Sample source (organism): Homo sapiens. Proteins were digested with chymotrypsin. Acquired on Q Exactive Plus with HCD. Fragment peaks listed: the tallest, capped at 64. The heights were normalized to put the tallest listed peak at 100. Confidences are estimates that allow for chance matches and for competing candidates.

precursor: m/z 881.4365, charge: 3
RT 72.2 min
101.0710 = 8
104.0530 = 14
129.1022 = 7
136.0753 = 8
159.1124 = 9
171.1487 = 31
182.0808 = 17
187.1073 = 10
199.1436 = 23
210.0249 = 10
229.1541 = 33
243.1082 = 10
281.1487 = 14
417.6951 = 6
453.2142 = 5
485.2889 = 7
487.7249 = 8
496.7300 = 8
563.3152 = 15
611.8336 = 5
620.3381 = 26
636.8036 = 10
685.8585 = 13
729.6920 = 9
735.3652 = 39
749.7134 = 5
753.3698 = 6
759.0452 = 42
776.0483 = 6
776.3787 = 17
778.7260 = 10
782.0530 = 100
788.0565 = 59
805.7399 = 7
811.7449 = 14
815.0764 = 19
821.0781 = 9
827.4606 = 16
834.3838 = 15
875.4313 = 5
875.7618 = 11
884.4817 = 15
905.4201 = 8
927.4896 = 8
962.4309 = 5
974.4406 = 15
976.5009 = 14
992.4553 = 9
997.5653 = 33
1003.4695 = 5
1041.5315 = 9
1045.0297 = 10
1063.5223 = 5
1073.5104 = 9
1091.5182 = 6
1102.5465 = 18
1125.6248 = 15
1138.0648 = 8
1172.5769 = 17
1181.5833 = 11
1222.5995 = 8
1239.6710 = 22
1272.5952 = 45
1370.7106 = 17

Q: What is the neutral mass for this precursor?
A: That works out to 2641.288 Da: (m/z − 1.00728) × 3.

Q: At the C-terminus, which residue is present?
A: Tyrosine (Y)

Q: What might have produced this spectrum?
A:
- VVTERIEGIQNMPNVRDHDASVY, 0.99

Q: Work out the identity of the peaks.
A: imm Q 101.07, imm M 104.05, imm Y 136.08, int(SV-CO) 159.11, a(2)+ 171.15, y(1)+ 182.08, int(SV) 187.11, b(2)+ 199.14, int(QN) 243.11, y(2)+ 281.15, b(10)++ 563.32, b(11)++ 620.34, y(11)++ 636.80, b(12)++ 685.86, b(7)+ 827.46, precursor-H2O+++ 875.43, precursor-NH3+++ 875.76, b(8)+ 884.48, y(8)+ 962.43, b(17)++ 976.50, b(9)+ 997.57, b(18)++ 1045.03, b(19)++ 1102.55, b(10)+ 1125.62, b(20)++ 1138.06, b(21)-H2O++ 1172.58, b(21)++ 1181.58, b(11)+ 1239.67, y(11)+ 1272.60, b(12)+ 1370.71

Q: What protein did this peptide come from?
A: Sarcosine dehydrogenase, mitochondrial (SARDH, Q9UL12), residues 296 to 318.

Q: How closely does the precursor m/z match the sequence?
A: With a calculated m/z of 881.4379, the error comes to -1.6 ppm.

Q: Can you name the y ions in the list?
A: y1, y2, y8 and y11.

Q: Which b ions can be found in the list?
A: b2, b7, b8, b9, b10, b11, b12, b17, b18, b19, b20 and b21.